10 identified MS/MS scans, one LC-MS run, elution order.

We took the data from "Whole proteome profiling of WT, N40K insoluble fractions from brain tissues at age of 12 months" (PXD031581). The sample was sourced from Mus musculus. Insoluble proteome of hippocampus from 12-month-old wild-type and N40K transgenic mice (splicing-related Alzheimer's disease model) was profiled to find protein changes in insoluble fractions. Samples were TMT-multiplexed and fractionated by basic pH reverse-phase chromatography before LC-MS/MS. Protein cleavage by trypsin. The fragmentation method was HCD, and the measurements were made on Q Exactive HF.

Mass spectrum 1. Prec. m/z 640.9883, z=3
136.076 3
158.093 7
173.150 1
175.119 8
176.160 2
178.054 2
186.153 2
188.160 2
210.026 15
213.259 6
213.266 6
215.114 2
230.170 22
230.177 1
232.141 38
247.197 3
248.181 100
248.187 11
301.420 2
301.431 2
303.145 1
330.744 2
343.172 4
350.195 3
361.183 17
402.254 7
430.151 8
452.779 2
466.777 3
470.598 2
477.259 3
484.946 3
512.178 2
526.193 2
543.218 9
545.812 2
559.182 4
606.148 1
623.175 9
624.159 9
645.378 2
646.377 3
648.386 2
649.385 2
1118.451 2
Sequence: [TMT6plex]-K[TMT6plex]TDEGTYRC[Trioxidation]EGR
Estimated confidence: fairly high, 90%
Monoisotopic mass: 1919.9413 Da
From protein: Neural cell adhesion molecule 1 (Ncam1, P13595)
Measured neutral mass: 1919.943 Da
Fragment ions:
136.076 3 Y immonium
158.093 7 y1-NH3
173.150 1 unassigned
175.119 8 y1
176.160 2 unassigned
178.054 2 unassigned
186.153 2 unassigned
188.160 2 unassigned
210.026 15 unassigned
213.259 6 unassigned
213.266 6 unassigned
215.114 2 y2-NH3
230.170 22 whole tag
230.177 1 unassigned
232.141 38 y2
247.197 3 unassigned
248.181 100 unassigned
248.187 11 unassigned
301.420 2 unassigned
301.431 2 unassigned
303.145 1 unassigned
330.744 2 unassigned
343.172 4 y3-H2O
350.195 3 unassigned
361.183 17 y3
402.254 7 b3++
430.151 8 unassigned
452.779 2 unassigned
466.777 3 b4++
470.598 2 unassigned
477.259 3 unassigned
484.946 3 unassigned
512.178 2 y4
526.193 2 unassigned
543.218 9 unassigned
545.812 2 b6++
559.182 4 unassigned
606.148 1 unassigned
623.175 9 unassigned
624.159 9 unassigned
645.378 2 unassigned
646.377 3 unassigned
648.386 2 unassigned
649.385 2 unassigned
1118.451 2 y9

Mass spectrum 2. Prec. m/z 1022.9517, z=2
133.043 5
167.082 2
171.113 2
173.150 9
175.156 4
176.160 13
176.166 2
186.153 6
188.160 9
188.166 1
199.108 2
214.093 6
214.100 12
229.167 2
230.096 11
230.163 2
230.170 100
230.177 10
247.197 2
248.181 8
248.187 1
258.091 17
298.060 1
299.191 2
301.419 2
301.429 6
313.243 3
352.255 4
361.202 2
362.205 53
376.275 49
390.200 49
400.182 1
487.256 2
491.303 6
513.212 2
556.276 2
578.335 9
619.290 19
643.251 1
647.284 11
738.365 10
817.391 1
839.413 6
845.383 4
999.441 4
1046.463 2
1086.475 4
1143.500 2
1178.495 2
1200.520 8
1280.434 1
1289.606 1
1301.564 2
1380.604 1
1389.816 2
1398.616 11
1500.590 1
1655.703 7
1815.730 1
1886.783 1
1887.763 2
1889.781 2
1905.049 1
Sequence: [TMT6plex]-C[Carbamidomethyl]PC[Carbamidomethyl]PTGGSC[Carbamidomethyl]TC[Carbamidomethyl]SDK[TMT6plex]
Estimated confidence: high, 99%
Monoisotopic mass: 2043.8888 Da
From protein: Metallothionein-3 (Mt3, P28184)
Measured neutral mass: 2043.889 Da
Fragment ions:
133.043 5 C(cam) immonium
167.082 2 unassigned
171.113 2 int. PT-CO
173.150 9 unassigned
175.156 4 unassigned
176.160 13 unassigned
176.166 2 unassigned
186.153 6 unassigned
188.160 9 unassigned
188.166 1 unassigned
199.108 2 int. PT
214.093 6 unassigned
214.100 12 unassigned
229.167 2 unassigned
230.096 11 int. PC[Carbamidomethyl]-CO
230.163 2 unassigned
230.170 100 whole tag
230.177 10 unassigned
247.197 2 unassigned
248.181 8 unassigned
248.187 1 unassigned
258.091 17 int. PC[Carbamidomethyl]
298.060 1 unassigned
299.191 2 unassigned
301.419 2 unassigned
301.429 6 unassigned
313.243 3 unassigned
352.255 4 unassigned
361.202 2 unassigned
362.205 53 a1
376.275 49 y1
390.200 49 b1
400.182 1 int. PTGGS
487.256 2 b2
491.303 6 y2
513.212 2 int. PC[Carbamidomethyl]PTG
556.276 2 unassigned
578.335 9 y3
619.290 19 a3
643.251 1 unassigned
647.284 11 b3
738.365 10 y4
817.391 1 a5
839.413 6 y5
845.383 4 b5
999.441 4 y6
1046.463 2 b8
1086.475 4 y7
1143.500 2 y8
1178.495 2 unassigned
1200.520 8 y9
1280.434 1 unassigned
1289.606 1 unassigned
1301.564 2 y10
1380.604 1 y11-H2O
1389.816 2 unassigned
1398.616 11 y11
1500.590 1 unassigned
1655.703 7 y13
1815.730 1 unassigned
1886.783 1 unassigned
1887.763 2 unassigned
1889.781 2 unassigned
1905.049 1 unassigned

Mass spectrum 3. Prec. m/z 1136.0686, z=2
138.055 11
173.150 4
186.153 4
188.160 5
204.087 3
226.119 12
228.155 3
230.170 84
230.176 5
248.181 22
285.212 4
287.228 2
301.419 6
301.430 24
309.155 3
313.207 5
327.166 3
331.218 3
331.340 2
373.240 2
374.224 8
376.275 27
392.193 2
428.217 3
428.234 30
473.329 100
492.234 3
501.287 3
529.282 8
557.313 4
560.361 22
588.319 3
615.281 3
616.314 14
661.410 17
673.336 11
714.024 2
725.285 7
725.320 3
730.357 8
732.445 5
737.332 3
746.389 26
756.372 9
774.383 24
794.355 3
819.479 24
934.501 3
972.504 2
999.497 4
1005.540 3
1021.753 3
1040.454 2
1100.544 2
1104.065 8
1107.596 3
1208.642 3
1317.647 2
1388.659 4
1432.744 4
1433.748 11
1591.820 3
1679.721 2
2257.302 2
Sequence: [TMT6plex]-M[Oxidation]DTSGTPQTTADSATSPK[TMT6plex] at M+1
Estimated confidence: high, 99%
Monoisotopic mass: 2269.1150 Da
From protein: Pleckstrin homology domain containing, family G (with RhoGef domain) member 1 (Plekhg1, A0A5F8MPP0)
Measured neutral mass: 2270.123 Da (M+1 peak)
Fragment ions:
138.055 11 unassigned
173.150 4 unassigned
186.153 4 unassigned
188.160 5 unassigned
204.087 3 unassigned
226.119 12 unassigned
228.155 3 unassigned
230.170 84 whole tag
230.176 5 unassigned
248.181 22 unassigned
285.212 4 unassigned
287.228 2 unassigned
301.419 6 unassigned
301.430 24 unassigned
309.155 3 int. TPQ-H2O
313.207 5 unassigned
327.166 3 int. TPQ
331.218 3 unassigned
331.340 2 unassigned
373.240 2 unassigned
374.224 8 unassigned
376.275 27 y1
392.193 2 unassigned
428.217 3 unassigned
428.234 30 b2-CH4SO
473.329 100 y2
492.234 3 b2
501.287 3 unassigned
529.282 8 b3-CH4SO
557.313 4 unassigned
560.361 22 y3
588.319 3 unassigned
615.281 3 unassigned
616.314 14 b4-CH4SO
661.410 17 y4
673.336 11 b5-CH4SO
714.024 2 unassigned
725.285 7 unassigned
725.320 3 unassigned
730.357 8 unassigned
732.445 5 y5
737.332 3 b5
746.389 26 unassigned
756.372 9 unassigned
774.383 24 b6-CH4SO
794.355 3 unassigned
819.479 24 y6
934.501 3 y7
972.504 2 unassigned
999.497 4 b8-CH4SO
1005.540 3 y8
1021.753 3 unassigned
1040.454 2 unassigned
1100.544 2 b9-CH4SO
1104.065 8 unassigned
1107.596 3 unassigned
1208.642 3 unassigned
1317.647 2 unassigned
1388.659 4 unassigned
1432.744 4 y12
1433.748 11 y12 iso1
1591.820 3 unassigned
1679.721 2 unassigned
2257.302 2 unassigned

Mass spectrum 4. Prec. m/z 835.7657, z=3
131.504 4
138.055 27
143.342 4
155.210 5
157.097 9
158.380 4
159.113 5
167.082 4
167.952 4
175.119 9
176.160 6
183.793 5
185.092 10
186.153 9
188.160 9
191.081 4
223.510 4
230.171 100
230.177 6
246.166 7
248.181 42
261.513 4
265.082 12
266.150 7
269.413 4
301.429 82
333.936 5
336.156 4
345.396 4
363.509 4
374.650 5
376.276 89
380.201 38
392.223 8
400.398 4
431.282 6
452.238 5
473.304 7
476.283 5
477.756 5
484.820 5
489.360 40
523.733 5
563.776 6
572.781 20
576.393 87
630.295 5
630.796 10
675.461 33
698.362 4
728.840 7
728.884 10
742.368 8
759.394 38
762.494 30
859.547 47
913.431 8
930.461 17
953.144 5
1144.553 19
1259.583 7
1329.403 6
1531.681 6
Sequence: [TMT6plex]-SRGGGDGNVDDTGNNPSVSLK[TMT6plex] at M+1
Estimated confidence: high, 98%
Monoisotopic mass: 2503.2669 Da
From protein: Transcriptional regulator ATRX (Atrx, Q61687)
Measured neutral mass: 2504.275 Da (M+1 peak)
Fragment ions:
131.504 4 unassigned
138.055 27 unassigned
143.342 4 unassigned
155.210 5 unassigned
157.097 9 int. PS-CO
158.380 4 unassigned
159.113 5 unassigned
167.082 4 int. PS-H2O
167.952 4 unassigned
175.119 9 unassigned
176.160 6 unassigned
183.793 5 unassigned
185.092 10 int. PS
186.153 9 unassigned
188.160 9 unassigned
191.081 4 unassigned
223.510 4 unassigned
230.171 100 whole tag
230.177 6 unassigned
246.166 7 unassigned
248.181 42 unassigned
261.513 4 unassigned
265.082 12 unassigned
266.150 7 unassigned
269.413 4 unassigned
301.429 82 unassigned
333.936 5 unassigned
336.156 4 unassigned
345.396 4 unassigned
363.509 4 unassigned
374.650 5 unassigned
376.276 89 y1
380.201 38 b6++
392.223 8 unassigned
400.398 4 unassigned
431.282 6 unassigned
452.238 5 unassigned
473.304 7 b2
476.283 5 unassigned
477.756 5 unassigned
484.820 5 unassigned
489.360 40 y2
523.733 5 unassigned
563.776 6 b10-H2O++
572.781 20 b10++
576.393 87 y3
630.295 5 b11++
630.796 10 b11++ iso1
675.461 33 y4
698.362 4 unassigned
728.840 7 unassigned
728.884 10 unassigned
742.368 8 b6-NH3
759.394 38 b6
762.494 30 y5
859.547 47 y6
913.431 8 b8-NH3
930.461 17 b8
953.144 5 unassigned
1144.553 19 b10
1259.583 7 b11
1329.403 6 unassigned
1531.681 6 unassigned

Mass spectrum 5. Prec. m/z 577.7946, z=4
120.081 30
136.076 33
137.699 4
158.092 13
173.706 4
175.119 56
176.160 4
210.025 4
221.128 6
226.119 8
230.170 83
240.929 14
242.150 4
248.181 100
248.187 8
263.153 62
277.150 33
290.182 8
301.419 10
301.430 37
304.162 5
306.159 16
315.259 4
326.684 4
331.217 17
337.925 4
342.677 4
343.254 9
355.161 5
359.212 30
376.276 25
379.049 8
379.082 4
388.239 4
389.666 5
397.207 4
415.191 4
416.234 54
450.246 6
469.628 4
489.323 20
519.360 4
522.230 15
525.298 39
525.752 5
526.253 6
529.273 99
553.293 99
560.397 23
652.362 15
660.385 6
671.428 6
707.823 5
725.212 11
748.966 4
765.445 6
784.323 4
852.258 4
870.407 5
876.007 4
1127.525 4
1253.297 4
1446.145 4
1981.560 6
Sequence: [TMT6plex]-EGHVLQTFDYSRDPQER at M+2
Estimated confidence: high, 99%
Monoisotopic mass: 2305.1290 Da
From protein: Intraflagellar transport protein 172 homolog (Ift172, Q6VH22)
Measured neutral mass: 2307.149 Da (M+2 peak)
Fragment ions:
120.081 30 F immonium
136.076 33 Y immonium
137.699 4 unassigned
158.092 13 y1-NH3
173.706 4 unassigned
175.119 56 y1
176.160 4 unassigned
210.025 4 unassigned
221.128 6 unassigned
226.119 8 int. PQ
230.170 83 whole tag
240.929 14 unassigned
242.150 4 int. LQ
248.181 100 unassigned
248.187 8 unassigned
263.153 62 unassigned
277.150 33 b3++
290.182 8 unassigned
301.419 10 unassigned
301.430 37 unassigned
304.162 5 y2
306.159 16 unassigned
315.259 4 unassigned
326.684 4 b4++
331.217 17 a1
337.925 4 unassigned
342.677 4 unassigned
343.254 9 unassigned
355.161 5 int. PQE
359.212 30 b1
376.276 25 unassigned
379.049 8 unassigned
379.082 4 unassigned
388.239 4 a2
389.666 5 unassigned
397.207 4 unassigned
415.191 4 y3-NH3
416.234 54 b2
450.246 6 unassigned
469.628 4 unassigned
489.323 20 unassigned
519.360 4 unassigned
522.230 15 int. DYSR
525.298 39 a3
525.752 5 y8++
526.253 6 y8++ iso1
529.273 99 y4
553.293 99 b3
560.397 23 unassigned
652.362 15 b4
660.385 6 unassigned
671.428 6 unassigned
707.823 5 unassigned
725.212 11 unassigned
748.966 4 unassigned
765.445 6 b5
784.323 4 unassigned
852.258 4 unassigned
870.407 5 y7-NH3
876.007 4 unassigned
1127.525 4 unassigned
1253.297 4 unassigned
1446.145 4 unassigned
1981.560 6 unassigned

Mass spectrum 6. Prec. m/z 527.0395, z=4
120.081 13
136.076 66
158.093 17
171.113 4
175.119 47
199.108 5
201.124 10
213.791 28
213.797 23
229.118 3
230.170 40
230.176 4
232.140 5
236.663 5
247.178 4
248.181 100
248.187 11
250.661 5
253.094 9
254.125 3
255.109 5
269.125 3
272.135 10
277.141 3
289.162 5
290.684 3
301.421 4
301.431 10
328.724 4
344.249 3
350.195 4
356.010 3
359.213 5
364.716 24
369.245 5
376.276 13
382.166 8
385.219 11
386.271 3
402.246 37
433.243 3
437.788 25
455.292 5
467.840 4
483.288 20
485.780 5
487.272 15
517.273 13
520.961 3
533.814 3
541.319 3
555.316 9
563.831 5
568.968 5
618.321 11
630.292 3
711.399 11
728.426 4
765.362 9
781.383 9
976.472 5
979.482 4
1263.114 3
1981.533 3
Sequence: [TMT6plex]-RNLDIERPTYTN[Deamidated]LNR
Estimated confidence: high, 99%
Monoisotopic mass: 2104.1228 Da
Measured neutral mass: 2104.129 Da
Fragment ions:
120.081 13 unassigned
136.076 66 Y immonium
158.093 17 y1-NH3
171.113 4 int. PT-CO
175.119 47 y1
199.108 5 int. PT
201.124 10 int. LD-CO
213.791 28 unassigned
213.797 23 unassigned
229.118 3 int. LD
230.170 40 whole tag
230.176 4 unassigned
232.140 5 unassigned
236.663 5 unassigned
247.178 4 unassigned
248.181 100 unassigned
248.187 11 unassigned
250.661 5 b2++
253.094 9 unassigned
254.125 3 unassigned
255.109 5 unassigned
269.125 3 unassigned
272.135 10 y2-NH3
277.141 3 unassigned
289.162 5 y2
290.684 3 unassigned
301.421 4 unassigned
301.431 10 unassigned
328.724 4 unassigned
344.249 3 unassigned
350.195 4 unassigned
356.010 3 unassigned
359.213 5 unassigned
364.716 24 b4++
369.245 5 unassigned
376.276 13 unassigned
382.166 8 unassigned
385.219 11 y3-NH3
386.271 3 b1
402.246 37 y3
433.243 3 unassigned
437.788 25 unassigned
455.292 5 unassigned
467.840 4 unassigned
483.288 20 b2-NH3
485.780 5 b6++
487.272 15 unassigned
517.273 13 y4
520.961 3 unassigned
533.814 3 unassigned
541.319 3 unassigned
555.316 9 b7-NH3++
563.831 5 b7++
568.968 5 unassigned
618.321 11 y5
630.292 3 unassigned
711.399 11 b4-NH3
728.426 4 b4
765.362 9 unassigned
781.383 9 y6
976.472 5 unassigned
979.482 4 y8
1263.114 3 unassigned
1981.533 3 unassigned

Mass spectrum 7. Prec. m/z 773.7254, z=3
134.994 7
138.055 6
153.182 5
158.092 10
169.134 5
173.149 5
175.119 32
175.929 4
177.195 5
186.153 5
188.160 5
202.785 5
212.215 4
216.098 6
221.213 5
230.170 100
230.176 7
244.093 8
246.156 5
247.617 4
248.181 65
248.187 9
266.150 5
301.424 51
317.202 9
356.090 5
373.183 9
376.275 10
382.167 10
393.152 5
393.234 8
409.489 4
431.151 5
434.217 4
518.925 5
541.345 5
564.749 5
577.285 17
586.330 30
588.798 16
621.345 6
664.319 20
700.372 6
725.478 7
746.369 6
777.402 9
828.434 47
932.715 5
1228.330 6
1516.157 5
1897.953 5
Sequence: [TMT6plex]-SMESLRQDSLN[Deamidated]QNPVSQR
Estimated confidence: fairly high, 90%
Monoisotopic mass: 2318.1488 Da
From protein: Glutamate receptor ionotropic, NMDA 2A (Grin2a, P35436)
Measured neutral mass: 2318.154 Da
Fragment ions:
134.994 7 unassigned
138.055 6 unassigned
153.182 5 unassigned
158.092 10 y1-NH3
169.134 5 unassigned
173.149 5 unassigned
175.119 32 y1
175.929 4 unassigned
177.195 5 unassigned
186.153 5 unassigned
188.160 5 unassigned
202.785 5 unassigned
212.215 4 unassigned
216.098 6 unassigned
221.213 5 unassigned
230.170 100 whole tag
230.176 7 unassigned
244.093 8 unassigned
246.156 5 unassigned
247.617 4 unassigned
248.181 65 unassigned
248.187 9 unassigned
266.150 5 unassigned
301.424 51 unassigned
317.202 9 b1
356.090 5 unassigned
373.183 9 y3-NH3
376.275 10 unassigned
382.167 10 unassigned
393.152 5 unassigned
393.234 8 unassigned
409.489 4 unassigned
431.151 5 unassigned
434.217 4 unassigned
518.925 5 unassigned
541.345 5 unassigned
564.749 5 unassigned
577.285 17 b3
586.330 30 y5
588.798 16 b8++
621.345 6 unassigned
664.319 20 b4
700.372 6 y6
725.478 7 unassigned
746.369 6 b11++
777.402 9 b5
828.434 47 y7
932.715 5 unassigned
1228.330 6 unassigned
1516.157 5 unassigned
1897.953 5 unassigned

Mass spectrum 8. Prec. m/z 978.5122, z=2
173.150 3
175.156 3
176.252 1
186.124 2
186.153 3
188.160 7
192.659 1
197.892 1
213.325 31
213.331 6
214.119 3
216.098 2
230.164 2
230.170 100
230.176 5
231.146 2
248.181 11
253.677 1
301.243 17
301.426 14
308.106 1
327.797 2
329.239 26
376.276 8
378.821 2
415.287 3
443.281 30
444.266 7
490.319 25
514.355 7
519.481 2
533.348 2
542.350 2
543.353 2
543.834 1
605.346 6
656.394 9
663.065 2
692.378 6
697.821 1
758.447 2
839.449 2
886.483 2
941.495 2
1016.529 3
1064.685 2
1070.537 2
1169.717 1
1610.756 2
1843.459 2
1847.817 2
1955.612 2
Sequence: [TMT6plex]-VNVNTEETFSDNK[TMT6plex] at M+1
Estimated confidence: high, 99%
Monoisotopic mass: 1954.0049 Da
From protein: Adenomatous polyposis coli protein (Apc, Q61315)
Measured neutral mass: 1955.010 Da (M+1 peak)
Fragment ions:
173.150 3 unassigned
175.156 3 unassigned
176.252 1 unassigned
186.124 2 unassigned
186.153 3 unassigned
188.160 7 unassigned
192.659 1 unassigned
197.892 1 unassigned
213.325 31 unassigned
213.331 6 unassigned
214.119 3 unassigned
216.098 2 unassigned
230.164 2 unassigned
230.170 100 whole tag
230.176 5 unassigned
231.146 2 unassigned
248.181 11 unassigned
253.677 1 unassigned
301.243 17 a1
301.426 14 unassigned
308.106 1 unassigned
327.797 2 unassigned
329.239 26 b1
376.276 8 y1
378.821 2 unassigned
415.287 3 a2
443.281 30 b2
444.266 7 unassigned
490.319 25 y2
514.355 7 a3
519.481 2 unassigned
533.348 2 unassigned
542.350 2 b3
543.353 2 b3 iso1
543.834 1 unassigned
605.346 6 y3
656.394 9 b4
663.065 2 unassigned
692.378 6 y4
697.821 1 unassigned
758.447 2 unassigned
839.449 2 y5
886.483 2 b6
941.495 2 unassigned
1016.529 3 unassigned
1064.685 2 unassigned
1070.537 2 unassigned
1169.717 1 unassigned
1610.756 2 unassigned
1843.459 2 unassigned
1847.817 2 unassigned
1955.612 2 unassigned

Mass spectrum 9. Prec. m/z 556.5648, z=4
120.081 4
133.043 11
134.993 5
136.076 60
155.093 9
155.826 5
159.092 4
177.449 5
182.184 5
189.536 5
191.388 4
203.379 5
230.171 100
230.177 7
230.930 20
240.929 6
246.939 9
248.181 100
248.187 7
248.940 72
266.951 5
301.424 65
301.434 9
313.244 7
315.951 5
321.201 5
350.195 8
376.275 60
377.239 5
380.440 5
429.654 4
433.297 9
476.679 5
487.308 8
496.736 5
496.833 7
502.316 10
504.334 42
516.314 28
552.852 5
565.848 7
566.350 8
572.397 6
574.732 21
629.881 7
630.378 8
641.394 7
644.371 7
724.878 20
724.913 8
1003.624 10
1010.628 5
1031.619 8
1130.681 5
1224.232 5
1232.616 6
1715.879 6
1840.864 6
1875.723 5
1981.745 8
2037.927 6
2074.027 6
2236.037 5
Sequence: [TMT6plex]-FRQIVSAVQYC[Carbamidomethyl]HQK[TMT6plex] at M+1
Estimated confidence: high, 99%
Monoisotopic mass: 2221.2196 Da
Measured neutral mass: 2222.230 Da (M+1 peak)
Fragment ions:
120.081 4 F immonium
133.043 11 C(cam) immonium
134.993 5 unassigned
136.076 60 Y immonium
155.093 9 unassigned
155.826 5 unassigned
159.092 4 unassigned
177.449 5 unassigned
182.184 5 unassigned
189.536 5 unassigned
191.388 4 unassigned
203.379 5 unassigned
230.171 100 whole tag
230.177 7 unassigned
230.930 20 unassigned
240.929 6 unassigned
246.939 9 unassigned
248.181 100 unassigned
248.187 7 unassigned
248.940 72 unassigned
266.951 5 unassigned
301.424 65 unassigned
301.434 9 unassigned
313.244 7 unassigned
315.951 5 unassigned
321.201 5 y3++
350.195 8 unassigned
376.275 60 y1
377.239 5 b1
380.440 5 unassigned
429.654 4 unassigned
433.297 9 unassigned
476.679 5 unassigned
487.308 8 y2-NH3
496.736 5 unassigned
496.833 7 unassigned
502.316 10 unassigned
504.334 42 y2
516.314 28 b7++
552.852 5 unassigned
565.848 7 b8++
566.350 8 b8++ iso1
572.397 6 unassigned
574.732 21 unassigned
629.881 7 b9++
630.378 8 b9++ iso1
641.394 7 y3
644.371 7 b3-NH3
724.878 20 y10++
724.913 8 unassigned
1003.624 10 a7
1010.628 5 unassigned
1031.619 8 b7
1130.681 5 b8
1224.232 5 unassigned
1232.616 6 unassigned
1715.879 6 unassigned
1840.864 6 unassigned
1875.723 5 unassigned
1981.745 8 unassigned
2037.927 6 unassigned
2074.027 6 unassigned
2236.037 5 unassigned

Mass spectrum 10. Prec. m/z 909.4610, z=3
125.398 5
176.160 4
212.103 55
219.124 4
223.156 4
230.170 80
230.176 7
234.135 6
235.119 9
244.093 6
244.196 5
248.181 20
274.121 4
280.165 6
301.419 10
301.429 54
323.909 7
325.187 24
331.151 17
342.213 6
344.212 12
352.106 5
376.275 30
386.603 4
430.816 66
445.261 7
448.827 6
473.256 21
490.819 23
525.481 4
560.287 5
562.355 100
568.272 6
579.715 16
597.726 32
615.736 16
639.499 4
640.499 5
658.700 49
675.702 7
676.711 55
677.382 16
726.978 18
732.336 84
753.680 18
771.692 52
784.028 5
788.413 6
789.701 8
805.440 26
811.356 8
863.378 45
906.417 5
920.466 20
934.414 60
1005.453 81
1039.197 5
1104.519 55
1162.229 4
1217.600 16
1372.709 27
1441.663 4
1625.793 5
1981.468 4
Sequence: [TMT6plex]-NESGDMAAVIHPNLQDQDWK[TMT6plex]
Estimated confidence: high, 99%
Monoisotopic mass: 2725.3536 Da
From protein: Aspartoacylase (Aspa, Q8R3P0)
Measured neutral mass: 2725.361 Da
Fragment ions:
125.398 5 unassigned
176.160 4 unassigned
212.103 55 int. PN
219.124 4 unassigned
223.156 4 unassigned
230.170 80 whole tag
230.176 7 unassigned
234.135 6 unassigned
235.119 9 int. HP
244.093 6 int. QD
244.196 5 unassigned
248.181 20 unassigned
274.121 4 int. MAA
280.165 6 unassigned
301.419 10 unassigned
301.429 54 unassigned
323.909 7 unassigned
325.187 24 int. PNL
331.151 17 unassigned
342.213 6 unassigned
344.212 12 b1
352.106 5 unassigned
376.275 30 y1
386.603 4 unassigned
430.816 66 unassigned
445.261 7 a2
448.827 6 unassigned
473.256 21 b2
490.819 23 unassigned
525.481 4 unassigned
560.287 5 b3
562.355 100 y2
568.272 6 int. PNLQD
579.715 16 unassigned
597.726 32 unassigned
615.736 16 unassigned
639.499 4 unassigned
640.499 5 unassigned
658.700 49 unassigned
675.702 7 unassigned
676.711 55 unassigned
677.382 16 y3
726.978 18 unassigned
732.336 84 b5
753.680 18 unassigned
771.692 52 unassigned
784.028 5 unassigned
788.413 6 y4-NH3
789.701 8 unassigned
805.440 26 y4
811.356 8 unassigned
863.378 45 b6
906.417 5 a7
920.466 20 y5
934.414 60 b7
1005.453 81 b8
1039.197 5 unassigned
1104.519 55 b9
1162.229 4 unassigned
1217.600 16 b10
1372.709 27 y9
1441.663 4 unassigned
1625.793 5 unassigned
1981.468 4 unassigned